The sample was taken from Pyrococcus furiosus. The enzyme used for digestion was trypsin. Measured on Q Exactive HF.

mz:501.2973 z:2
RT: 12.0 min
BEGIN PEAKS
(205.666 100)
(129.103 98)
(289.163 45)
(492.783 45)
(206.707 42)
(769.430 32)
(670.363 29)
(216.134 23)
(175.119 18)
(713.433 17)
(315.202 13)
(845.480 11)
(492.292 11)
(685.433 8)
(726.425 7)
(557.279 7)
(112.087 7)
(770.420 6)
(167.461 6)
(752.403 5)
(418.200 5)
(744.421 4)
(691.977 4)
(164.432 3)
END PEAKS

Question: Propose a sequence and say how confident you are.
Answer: SKVIRENR [high]

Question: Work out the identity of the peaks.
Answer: 175.119 y1+, 289.163 y2+, 418.200 y3+, 216.134 b2+, 315.202 b3+, 713.433 b6+, 557.279 y4-NH3+, 670.363 y5-NH3+, 769.430 y6-NH3+, 685.433 a6+, 492.292 prec-H2O++, 492.783 prec-NH3++, 112.087 R-NH3 immonium

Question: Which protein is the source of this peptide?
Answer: DNA-directed RNA polymerase subunit Rpo7 (rpo7, Q8U439), residues 153 to 160.